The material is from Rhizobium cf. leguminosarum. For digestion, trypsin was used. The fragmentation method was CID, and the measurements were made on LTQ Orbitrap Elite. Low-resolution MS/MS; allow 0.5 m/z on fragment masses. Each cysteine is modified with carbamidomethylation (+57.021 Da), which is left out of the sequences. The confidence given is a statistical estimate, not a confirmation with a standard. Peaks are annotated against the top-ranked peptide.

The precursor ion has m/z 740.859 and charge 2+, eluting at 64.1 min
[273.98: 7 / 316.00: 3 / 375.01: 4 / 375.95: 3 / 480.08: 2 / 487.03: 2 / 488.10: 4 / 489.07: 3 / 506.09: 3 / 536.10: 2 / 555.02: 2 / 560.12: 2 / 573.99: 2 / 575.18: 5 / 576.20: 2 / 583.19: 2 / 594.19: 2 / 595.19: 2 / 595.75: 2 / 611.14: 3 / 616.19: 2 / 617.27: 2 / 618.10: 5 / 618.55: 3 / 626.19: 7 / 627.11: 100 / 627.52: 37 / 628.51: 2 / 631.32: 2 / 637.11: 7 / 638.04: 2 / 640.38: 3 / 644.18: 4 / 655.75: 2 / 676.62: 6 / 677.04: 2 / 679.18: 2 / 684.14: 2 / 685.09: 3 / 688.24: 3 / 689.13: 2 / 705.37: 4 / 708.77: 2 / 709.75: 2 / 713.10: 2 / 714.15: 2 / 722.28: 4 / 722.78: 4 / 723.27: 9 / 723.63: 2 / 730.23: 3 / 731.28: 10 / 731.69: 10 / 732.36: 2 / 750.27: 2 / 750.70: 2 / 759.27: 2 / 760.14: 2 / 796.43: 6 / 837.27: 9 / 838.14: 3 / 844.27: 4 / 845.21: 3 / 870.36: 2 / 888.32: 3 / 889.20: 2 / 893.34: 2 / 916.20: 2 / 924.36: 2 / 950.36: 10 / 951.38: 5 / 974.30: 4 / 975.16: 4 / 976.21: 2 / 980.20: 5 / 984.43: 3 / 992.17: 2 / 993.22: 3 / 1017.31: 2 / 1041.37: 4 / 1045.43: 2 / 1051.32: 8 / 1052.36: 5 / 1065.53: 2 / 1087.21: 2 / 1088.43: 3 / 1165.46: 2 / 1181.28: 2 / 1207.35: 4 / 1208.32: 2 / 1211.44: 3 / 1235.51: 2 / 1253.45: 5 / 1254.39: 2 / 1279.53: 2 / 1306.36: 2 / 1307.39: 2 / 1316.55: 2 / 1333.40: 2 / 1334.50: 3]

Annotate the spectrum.
627.11 y(11)^2 | 731.69 precursor-18^2 | 731.28 b(8) | 837.27 y(7) | 626.19 b(7)-18 | 637.11 y(5) | 273.98 y(2) | 1253.45 y(11) | 1207.35 b(12) | 644.18 b(7) | 1041.37 y(9) | 844.27 b(9) | 838.14 y(7) isotope | 1334.50 y(12)-18 | 984.43 y(8) | 1254.39 y(11) isotope | 1208.32 b(12) isotope | 638.04 y(5) isotope

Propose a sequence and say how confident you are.
AGVPDGFSITM(ox)DVR (99%)

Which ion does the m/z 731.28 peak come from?
m/z 731.28 is labelled b(8), which refers to the first 8 residues (AGVPDGFS), charge 1+.